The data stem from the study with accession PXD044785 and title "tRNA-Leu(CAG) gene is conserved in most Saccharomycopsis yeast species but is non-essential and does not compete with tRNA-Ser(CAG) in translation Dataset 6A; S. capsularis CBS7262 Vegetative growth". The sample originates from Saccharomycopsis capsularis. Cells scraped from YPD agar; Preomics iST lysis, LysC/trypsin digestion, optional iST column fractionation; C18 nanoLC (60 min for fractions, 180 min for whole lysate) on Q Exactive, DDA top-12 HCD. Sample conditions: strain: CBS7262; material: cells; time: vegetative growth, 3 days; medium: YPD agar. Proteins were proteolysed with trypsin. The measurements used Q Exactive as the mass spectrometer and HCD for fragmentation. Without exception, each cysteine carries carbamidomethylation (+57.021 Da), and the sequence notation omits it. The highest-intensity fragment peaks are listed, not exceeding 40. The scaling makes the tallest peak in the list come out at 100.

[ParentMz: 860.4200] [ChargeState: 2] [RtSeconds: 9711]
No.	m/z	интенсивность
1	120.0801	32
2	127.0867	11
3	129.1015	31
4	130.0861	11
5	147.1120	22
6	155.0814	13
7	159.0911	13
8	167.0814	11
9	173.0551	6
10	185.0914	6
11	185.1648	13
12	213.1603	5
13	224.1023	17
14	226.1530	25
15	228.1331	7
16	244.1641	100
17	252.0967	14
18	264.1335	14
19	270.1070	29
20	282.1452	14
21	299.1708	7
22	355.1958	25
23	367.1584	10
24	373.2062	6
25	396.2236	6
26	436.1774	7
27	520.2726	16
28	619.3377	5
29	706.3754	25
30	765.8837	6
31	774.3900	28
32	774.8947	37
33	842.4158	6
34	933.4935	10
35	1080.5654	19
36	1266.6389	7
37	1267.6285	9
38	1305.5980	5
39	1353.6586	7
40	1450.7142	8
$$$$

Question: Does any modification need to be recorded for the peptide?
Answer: Modifications to report: none.

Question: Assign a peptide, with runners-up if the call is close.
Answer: DGPPSWFNISVFEPK [99%]

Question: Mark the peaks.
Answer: 244.16 y2; 774.89 y13^2+i; 120.08 imm F; 129.10 y1-H2O; 270.11 b3; 774.39 y13^2; 706.38 y6; 355.20 y3-H2O; 226.15 y2-H2O; 147.11 y1; 1080.57 y9; 520.27 y4; 282.15 int(PPS); 252.10 b3-H2O; 264.13 int(PPS-H2O); 155.08 int(GP); 159.09 imm W; 167.08 int(PS-H2O); 127.09 int(GP-CO); 130.09 y1-NH3; 933.49 y8; 367.16 b4; 1450.71 y12; 436.18 b5-H2O; 1266.64 y10; 228.13 int(NI); 1353.66 y11; 373.21 y3; 185.09 int(PS); 173.06 b2; 765.88 y13-NH3^2; 619.34 y5

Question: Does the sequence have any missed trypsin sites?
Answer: No missed sites.

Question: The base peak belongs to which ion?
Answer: m/z 244.1641 = y2; the last 2 residues (PK), charge 1+.

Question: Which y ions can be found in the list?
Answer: y1, y2, y3, y4, y5, y6, y8, y9, y10, y11, y12 and y13.